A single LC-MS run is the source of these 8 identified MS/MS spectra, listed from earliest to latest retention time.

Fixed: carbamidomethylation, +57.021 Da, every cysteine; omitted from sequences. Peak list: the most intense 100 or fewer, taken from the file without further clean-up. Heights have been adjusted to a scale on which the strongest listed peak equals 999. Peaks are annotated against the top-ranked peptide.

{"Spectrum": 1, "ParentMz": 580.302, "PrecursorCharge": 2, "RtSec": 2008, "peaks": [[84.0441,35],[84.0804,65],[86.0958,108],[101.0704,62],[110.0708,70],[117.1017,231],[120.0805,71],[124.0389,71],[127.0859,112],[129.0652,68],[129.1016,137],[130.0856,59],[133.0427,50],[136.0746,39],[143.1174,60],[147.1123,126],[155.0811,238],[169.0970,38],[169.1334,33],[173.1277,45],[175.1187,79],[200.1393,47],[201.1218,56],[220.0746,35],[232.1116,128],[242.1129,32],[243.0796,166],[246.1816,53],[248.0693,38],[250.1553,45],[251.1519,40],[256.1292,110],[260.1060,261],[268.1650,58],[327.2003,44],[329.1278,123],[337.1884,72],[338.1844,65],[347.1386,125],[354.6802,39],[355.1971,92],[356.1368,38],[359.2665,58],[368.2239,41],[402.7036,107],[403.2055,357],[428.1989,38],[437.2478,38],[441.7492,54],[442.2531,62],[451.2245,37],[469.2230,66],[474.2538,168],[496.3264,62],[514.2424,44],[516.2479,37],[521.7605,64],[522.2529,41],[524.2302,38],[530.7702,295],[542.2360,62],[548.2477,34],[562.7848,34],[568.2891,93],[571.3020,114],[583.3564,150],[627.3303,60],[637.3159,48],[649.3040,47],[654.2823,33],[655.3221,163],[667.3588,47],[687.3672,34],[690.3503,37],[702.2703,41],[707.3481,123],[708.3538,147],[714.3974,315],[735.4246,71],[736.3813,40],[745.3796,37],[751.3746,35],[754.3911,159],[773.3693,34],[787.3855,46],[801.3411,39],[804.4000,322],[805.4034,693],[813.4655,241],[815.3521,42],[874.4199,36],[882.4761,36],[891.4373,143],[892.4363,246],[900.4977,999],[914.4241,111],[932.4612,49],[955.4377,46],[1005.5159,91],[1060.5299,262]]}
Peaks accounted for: y1 +K 147.1123; y2 +V 246.1816; y3 +L 359.2665; y4 +H 496.3264; y5 +S 583.3564; y6 +M 714.3974; y7 +V 813.4655; y8 +S 900.4977; y9 +C 1060.5299; y9(2+) 530.7702; b2 +VC 260.1060; b3 +S 347.1386; b7 801.3411; b8 +L 914.4241; y1-H2O 129.1016; y1-NH3 130.0856; y8-H2O(2+) 441.7492; y9-H2O(2+) 521.7605; y9-NH3(2+) 522.2529; b3-H2O 329.1278; b4-H2O 428.1989; a2 232.1116; p-H2O(2+) 571.3020; int(SHL) 338.1844; int(MSH) 356.1368; int(SHLV) 437.2478; int(MSHL) 469.2230; Imm-K-NH3 84.0804; Imm-L/I 86.0958; Imm-H 110.0708; Imm-C(cam) 133.0427
Rank 1: VCSVMSHLVK
Match probability: 0.99
Molecular formula: C49H86N14O14S2 | From protein: Microtubule-binding protein (TGME49_249990, A0A125YQ73) | Order not fixed by the main ion series: none
Further peaks fit a co-eluting peptide: GPLSPPYGSQR, 2+, precursor 579.80. Ions: b2 155.0811; y1 175.1187; b3 268.1650; b4 355.1971; y6 707.3481; y7 804.4000; y8 891.4373

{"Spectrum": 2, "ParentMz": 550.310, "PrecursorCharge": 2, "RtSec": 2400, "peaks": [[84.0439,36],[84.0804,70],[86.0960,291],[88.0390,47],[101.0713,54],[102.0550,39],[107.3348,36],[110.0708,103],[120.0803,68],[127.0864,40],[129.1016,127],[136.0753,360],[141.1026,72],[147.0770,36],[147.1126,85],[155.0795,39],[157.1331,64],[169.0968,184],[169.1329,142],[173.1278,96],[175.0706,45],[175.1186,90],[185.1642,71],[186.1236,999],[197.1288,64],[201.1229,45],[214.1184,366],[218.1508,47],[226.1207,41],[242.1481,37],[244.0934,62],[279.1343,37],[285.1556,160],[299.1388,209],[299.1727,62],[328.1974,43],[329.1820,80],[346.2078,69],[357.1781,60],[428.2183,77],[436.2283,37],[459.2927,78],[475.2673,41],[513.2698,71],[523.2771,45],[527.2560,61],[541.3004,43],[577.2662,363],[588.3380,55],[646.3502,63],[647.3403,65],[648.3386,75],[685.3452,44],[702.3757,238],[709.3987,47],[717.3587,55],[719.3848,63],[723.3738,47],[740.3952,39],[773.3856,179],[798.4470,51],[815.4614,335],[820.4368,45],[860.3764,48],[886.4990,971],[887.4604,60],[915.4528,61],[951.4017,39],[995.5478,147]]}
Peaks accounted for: y1 +K 147.1126; y2 +A 218.1508; y3 +Q 346.2078; y4 +L 459.2927; y5 +E 588.3380; y6 +N 702.3757; y7 +L 815.4614; y8 +A 886.4990; b2 +NV 214.1184; b3 +A 285.1556; y1-H2O 129.1016; y2-NH3 201.1229; y3-H2O 328.1974; y3-NH3 329.1820; y6-NH3 685.3452; a2 186.1236; p-H2O(2+) 541.3004; int(LQ) 242.1481; int(NE) 244.0934; int(ALN) 299.1727; int(LNE) 357.1781; Imm-E-H2O 84.0439; Imm-K-NH3 84.0804; Imm-L/I 86.0960; Imm-Q 101.0713; Imm-E 102.0550
Rank 1: NVALNELQAK
Match probability: 0.99
Molecular formula: C47H82N14O16 | From protein: Pre-mRNA-splicing factor CWC26, related protein (TGME49_264130, S8F8H1) | Order not fixed by the main ion series: N1-V2

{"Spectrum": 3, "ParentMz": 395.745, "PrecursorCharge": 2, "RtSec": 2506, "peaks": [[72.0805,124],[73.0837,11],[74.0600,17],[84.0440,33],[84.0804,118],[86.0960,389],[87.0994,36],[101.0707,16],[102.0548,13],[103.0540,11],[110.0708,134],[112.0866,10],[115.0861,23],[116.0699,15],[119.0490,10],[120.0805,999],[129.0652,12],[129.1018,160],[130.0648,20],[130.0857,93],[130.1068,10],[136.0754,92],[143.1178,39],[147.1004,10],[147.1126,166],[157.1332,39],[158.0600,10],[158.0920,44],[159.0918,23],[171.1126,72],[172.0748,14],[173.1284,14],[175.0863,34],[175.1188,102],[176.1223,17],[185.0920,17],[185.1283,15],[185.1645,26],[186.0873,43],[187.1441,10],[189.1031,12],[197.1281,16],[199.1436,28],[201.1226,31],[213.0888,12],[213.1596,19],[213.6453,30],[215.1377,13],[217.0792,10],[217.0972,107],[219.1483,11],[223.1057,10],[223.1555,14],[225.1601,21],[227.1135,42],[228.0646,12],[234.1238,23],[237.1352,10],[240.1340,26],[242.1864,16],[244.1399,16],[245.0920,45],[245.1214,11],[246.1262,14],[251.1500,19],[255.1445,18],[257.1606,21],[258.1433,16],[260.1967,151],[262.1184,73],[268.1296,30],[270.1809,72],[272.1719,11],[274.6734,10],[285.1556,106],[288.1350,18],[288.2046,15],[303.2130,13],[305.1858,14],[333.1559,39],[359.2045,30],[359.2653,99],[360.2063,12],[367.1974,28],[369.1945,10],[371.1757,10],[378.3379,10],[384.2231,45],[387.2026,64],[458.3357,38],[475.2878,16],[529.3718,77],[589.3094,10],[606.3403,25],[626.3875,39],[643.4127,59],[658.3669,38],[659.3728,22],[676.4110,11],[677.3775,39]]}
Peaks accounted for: y1 +K 147.1126; y2 +L 260.1967; y3 +V 359.2653; y4 +V 458.3357; y5 +A 529.3718; y6 +N 643.4127; b2 +FN 262.1184; b3 +A 333.1559; y1-H2O 129.1018; y1-NH3 130.0857; y2-H2O 242.1864; y6-NH3 626.3875; b2-NH3 245.0920; a2 234.1238; int(AV-CO) 143.1178; int(NA-CO) 158.0920; int(AV) 171.1126; int(VL-CO) 185.1645; int(NA) 186.0873; int(VV) 199.1436; int(VL) 213.1596; int(AVV) 270.1809; int(NAV) 285.1556; int(NAVV) 384.2231; Imm-V 72.0805; Imm-K-NH3 84.0804; Imm-L/I 86.0960; Imm-F 120.0805; Imm-V 13C 73.0837; Imm-L/I 13C 87.0994; y1-H2O 13C 130.1068
Rank 1: FNAVVLK
Match probability: 0.99
Molecular formula: C38H63N9O9 | From protein: Ribosomal protein RPL18 (RPL18, A0A125YRB1) | Order not fixed by the main ion series: none

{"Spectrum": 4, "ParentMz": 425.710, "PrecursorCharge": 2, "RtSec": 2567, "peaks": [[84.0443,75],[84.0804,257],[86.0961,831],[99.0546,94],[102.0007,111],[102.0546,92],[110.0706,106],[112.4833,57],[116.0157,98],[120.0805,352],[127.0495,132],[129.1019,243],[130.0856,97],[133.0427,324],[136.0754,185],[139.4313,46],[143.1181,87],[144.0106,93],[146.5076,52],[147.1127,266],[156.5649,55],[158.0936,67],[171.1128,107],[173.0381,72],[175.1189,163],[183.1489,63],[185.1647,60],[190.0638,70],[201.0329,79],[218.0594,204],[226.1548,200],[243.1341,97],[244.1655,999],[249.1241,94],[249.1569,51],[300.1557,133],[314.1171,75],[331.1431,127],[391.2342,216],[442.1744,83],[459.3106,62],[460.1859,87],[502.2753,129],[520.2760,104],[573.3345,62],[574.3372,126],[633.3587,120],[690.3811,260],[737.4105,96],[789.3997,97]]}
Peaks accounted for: y1 +K 147.1127; y2 +P 244.1655; y3 +F 391.2342; y4 +E 520.2760; y5 +L 633.3587; y6 +G 690.3811; b2 +CG 218.0594; b3 +L 331.1431; b4 +E 460.1859; y1-H2O 129.1019; y1-NH3 130.0856; y2-H2O 226.1548; b4-H2O 442.1744; a1 133.0427; a2 190.0638; int(GL-CO) 143.1181; int(GL) 171.1128; int(LE) 243.1341; int(GLE) 300.1557; Imm-E-H2O 84.0443; Imm-K-NH3 84.0804; Imm-L/I 86.0961; Imm-E 102.0546; Imm-F 120.0805
Rank 1: CGLEFPK
Match probability: 0.99
Molecular formula: C38H59N9O11S | From protein: SAG-related sequence SRS44 (SRS44, S8EZL1) | Order not fixed by the main ion series: none

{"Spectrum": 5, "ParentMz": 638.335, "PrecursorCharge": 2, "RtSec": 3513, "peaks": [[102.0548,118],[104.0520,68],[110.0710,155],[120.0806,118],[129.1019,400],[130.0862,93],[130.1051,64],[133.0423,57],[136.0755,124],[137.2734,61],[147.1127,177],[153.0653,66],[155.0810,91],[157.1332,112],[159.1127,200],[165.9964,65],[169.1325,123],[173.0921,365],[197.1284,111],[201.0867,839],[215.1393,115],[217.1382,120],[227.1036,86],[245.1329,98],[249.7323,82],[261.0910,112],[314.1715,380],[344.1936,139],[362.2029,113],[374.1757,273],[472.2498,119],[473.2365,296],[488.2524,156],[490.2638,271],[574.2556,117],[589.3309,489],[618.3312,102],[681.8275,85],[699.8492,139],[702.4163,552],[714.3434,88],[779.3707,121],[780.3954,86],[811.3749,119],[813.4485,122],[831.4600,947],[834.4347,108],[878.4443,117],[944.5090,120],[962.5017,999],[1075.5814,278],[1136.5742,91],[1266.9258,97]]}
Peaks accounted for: y1 +K 147.1127; y3 +QS 362.2029; y4 +Q 490.2638; y5 +V 589.3309; y6 +I 702.4163; y7 +E 831.4600; y8 +M 962.5017; y9 +I 1075.5814; b2 +AE 201.0867; b3 +I 314.1715; b5 +ME 574.2556; y1-H2O 129.1019; y1-NH3 130.0862; y3-H2O 344.1936; y4-H2O 472.2498; y4-NH3 473.2365; y7-H2O 813.4485; a2 173.0921; int(IM-CO) 217.1382; int(IM) 245.1329; int(ME) 261.0910; int(EIM) 374.1757; Imm-E 102.0548; Imm-M 104.0520; y1-H2O 13C 130.1051
Rank 1: AEIMEIVQQSK
Match probability: 0.99
Molecular formula: C54H94N14O19S | From protein: Myosin-A (O00934) | Order not fixed by the main ion series: A1-E2, Q9-S10

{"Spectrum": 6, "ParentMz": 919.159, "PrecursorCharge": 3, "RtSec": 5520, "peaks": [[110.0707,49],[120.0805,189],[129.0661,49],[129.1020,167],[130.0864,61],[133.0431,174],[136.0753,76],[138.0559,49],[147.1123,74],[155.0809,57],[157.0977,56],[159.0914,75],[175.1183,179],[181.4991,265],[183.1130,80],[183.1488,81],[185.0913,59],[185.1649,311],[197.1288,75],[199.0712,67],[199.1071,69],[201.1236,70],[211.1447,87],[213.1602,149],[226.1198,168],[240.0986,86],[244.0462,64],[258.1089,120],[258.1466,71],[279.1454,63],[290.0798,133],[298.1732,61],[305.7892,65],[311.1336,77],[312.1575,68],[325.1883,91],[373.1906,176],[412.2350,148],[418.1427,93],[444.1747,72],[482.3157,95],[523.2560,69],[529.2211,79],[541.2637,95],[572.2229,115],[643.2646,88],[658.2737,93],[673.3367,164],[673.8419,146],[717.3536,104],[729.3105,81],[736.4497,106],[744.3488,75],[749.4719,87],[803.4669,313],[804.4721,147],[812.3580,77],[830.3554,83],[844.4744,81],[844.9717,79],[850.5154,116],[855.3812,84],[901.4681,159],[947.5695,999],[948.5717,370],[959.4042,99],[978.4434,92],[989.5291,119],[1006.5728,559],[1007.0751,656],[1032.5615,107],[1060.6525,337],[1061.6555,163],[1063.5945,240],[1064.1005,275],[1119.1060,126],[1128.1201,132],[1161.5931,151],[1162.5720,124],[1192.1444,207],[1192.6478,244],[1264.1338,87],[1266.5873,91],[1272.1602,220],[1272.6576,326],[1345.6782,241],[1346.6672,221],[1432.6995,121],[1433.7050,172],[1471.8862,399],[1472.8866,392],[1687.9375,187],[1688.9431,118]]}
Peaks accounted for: y1 +R 175.1183; y4 +PLP 482.3157; y7 +GPL 749.4719; y8 +T 850.5154; y9 +P 947.5695; y10 +L 1060.6525; y13 +PWK 1471.8862; y13(2+) 736.4497; y15(2+) +SE 844.4744; y18(2+) +PQV 1006.5728; y19(2+) +N 1063.5945; y21(2+) +EQ 1192.1444; y22(2+) +C 1272.1602; b2 +VL 213.1602; b3 +C 373.1906; y20-NH3(2+) 1119.1060; b11-H2O 1266.5873; a2 185.1649; int(GP) 155.0809; int(LP-CO) 183.1488; int(PT) 199.1071; int(LP) 211.1447; int(PQ) 226.1198; int(EQ-H2O) 240.0986; int(EQ) 258.1089; int(CE) 290.0798; int(PQV) 325.1883; int(PWK) 412.2350; int(CEQ) 418.1427; int(PQVSE) 541.2637; Imm-C(cam) 133.0431; Imm-W 159.0914; y15(2+) 13C 844.9717; y9 13C 948.5717; y18(2+) 13C 1007.0751; y10 13C 1061.6555; y19(2+) 13C 1064.1005; y21(2+) 13C 1192.6478; y22(2+) 13C 1272.6576; y13 13C 1472.8866
Rank 1: VLCEQNPQVSEPWKLPTGPLPLPR
Match probability: 0.99
Molecular formula: C125H199N33O35S | From protein: Chromodomain helicase DNA binding protein CHD1/SWI2/SNF2 (TGME49_258240, S8F110) | Order not fixed by the main ion series: V1-L2, E4-Q5, P7-V9, S10-E11, P12-K14, G18-L20, P21-P23

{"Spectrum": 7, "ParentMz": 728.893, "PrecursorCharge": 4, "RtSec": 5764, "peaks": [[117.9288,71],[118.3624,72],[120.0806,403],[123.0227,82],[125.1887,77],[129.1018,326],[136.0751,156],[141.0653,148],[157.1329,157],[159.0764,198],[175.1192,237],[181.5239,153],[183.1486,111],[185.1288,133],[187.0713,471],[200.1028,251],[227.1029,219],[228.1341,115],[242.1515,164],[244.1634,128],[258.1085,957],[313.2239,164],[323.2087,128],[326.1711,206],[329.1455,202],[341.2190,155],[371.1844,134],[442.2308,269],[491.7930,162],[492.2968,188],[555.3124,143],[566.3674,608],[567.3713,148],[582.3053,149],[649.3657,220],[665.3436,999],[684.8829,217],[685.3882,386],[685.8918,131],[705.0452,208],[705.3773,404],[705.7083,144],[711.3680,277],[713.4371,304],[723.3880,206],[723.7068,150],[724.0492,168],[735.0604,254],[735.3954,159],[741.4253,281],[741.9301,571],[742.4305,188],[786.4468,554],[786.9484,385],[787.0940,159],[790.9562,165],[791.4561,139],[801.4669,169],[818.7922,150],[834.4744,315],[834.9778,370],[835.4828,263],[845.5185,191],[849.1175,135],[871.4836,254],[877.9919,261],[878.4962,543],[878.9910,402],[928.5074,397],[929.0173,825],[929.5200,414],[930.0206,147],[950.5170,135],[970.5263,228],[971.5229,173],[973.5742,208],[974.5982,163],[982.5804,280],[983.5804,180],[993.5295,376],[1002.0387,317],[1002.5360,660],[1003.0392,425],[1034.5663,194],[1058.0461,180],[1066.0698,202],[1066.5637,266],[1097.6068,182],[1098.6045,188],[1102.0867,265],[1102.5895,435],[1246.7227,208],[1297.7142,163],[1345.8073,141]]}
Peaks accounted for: y1 +R 175.1192; y8 845.5185; y9 +H 982.5804; y9(2+) 491.7930; y10 +D 1097.6068; y12 +TV 1297.7142; y12(2+) 649.3657; y13(2+) +A 684.8829; y14(2+) +I 741.4253; y15(2+) +V 790.9562; y16(2+) +S 834.4744; y17(2+) +S 877.9919; y18(2+) +T 928.5074; y19(2+) +M(+15.99) 1002.0387; y20(2+) +Q 1066.0698; b2 +GE 187.0713; b3 +A 258.1085; b5 +IA 442.2308; b6 +L 555.3124; y19-NH3(2+) 993.5295; a2 159.0764; p(3+) 971.5229; int(GVA) 228.1341; int(ALG) 242.1515; int(ALGV) 341.2190; y9(2+) 13C 492.2968; y15(2+) 13C 791.4561; y16(2+) 13C 834.9778; y16(2+) 13C2 835.4828; y17(2+) 13C 878.4962; y17(2+) 13C2 878.9910; y18(2+) 13C 929.0173; y18(2+) 13C2 929.5200; y18(2+) 13C3 930.0206; y9 13C 983.5804; y19(2+) 13C 1002.5360; y19(2+) 13C2 1003.0392; y20(2+) 13C 1066.5637; y10 13C 1098.6045
Rank 1: GEAIALGVAQM(+15.99)TSSVIATVDHGVVSTVKR
Match probability: 0.99
Molecular formula: C124H214N36O42S | From protein: rRNA pseudouridine synthase (TGME49_214210, A0A125YRK1) | Order not fixed by the main ion series: G1-E2, I4-A5, G7-A9, T18-V19, G22-K28

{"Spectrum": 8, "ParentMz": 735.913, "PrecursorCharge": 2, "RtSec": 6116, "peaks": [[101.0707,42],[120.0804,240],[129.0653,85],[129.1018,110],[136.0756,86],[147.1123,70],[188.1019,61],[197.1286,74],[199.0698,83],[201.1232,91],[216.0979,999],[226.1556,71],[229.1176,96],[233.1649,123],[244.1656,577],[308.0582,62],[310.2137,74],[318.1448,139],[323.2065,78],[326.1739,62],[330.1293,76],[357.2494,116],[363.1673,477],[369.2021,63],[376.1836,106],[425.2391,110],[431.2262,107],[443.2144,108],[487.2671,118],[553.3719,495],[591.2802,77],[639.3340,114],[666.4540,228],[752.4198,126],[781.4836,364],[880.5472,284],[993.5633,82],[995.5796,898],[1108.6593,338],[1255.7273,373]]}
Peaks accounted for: y1 +K 147.1123; y2 +P 244.1656; y3 +L 357.2494; y5 +PV 553.3719; y6 +L 666.4540; y7 +D 781.4836; y8 +V 880.5472; y9 +D 995.5796; y10 +L 1108.6593; y11 +F 1255.7273; b2 +TN 216.0979; b3 +F 363.1673; b5 +LD 591.2802; y1-H2O 129.1018; y2-H2O 226.1556; b2-NH3 199.0698; a2 188.1019; int(PV) 197.1286; int(LD-CO) 201.1232; int(LD) 229.1176; int(LPV) 310.2137; int(DLP) 326.1739; int(DVD) 330.1293; int(FLD) 376.1836; int(VDLP) 425.2391; int(LDVD) 443.2144; Imm-F 120.0804
Rank 1: TNFLDVDLPVLPK
Match probability: 0.99
Molecular formula: C69H111N15O20 | From protein: Pre-mRNA-splicing factor 38 (TGME49_266030, S8GGV4) | Order not fixed by the main ion series: T1-N2, P9-V10

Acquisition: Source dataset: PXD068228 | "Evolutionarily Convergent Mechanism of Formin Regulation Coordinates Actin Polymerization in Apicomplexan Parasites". The sample comes from Toxoplasma gondii ME49. Sample conditions: strain: ME49; extract: in-gel tryptic digest. For digestion, trypsin was used. The experiment used Orbitrap Eclipse as its mass spectrometer.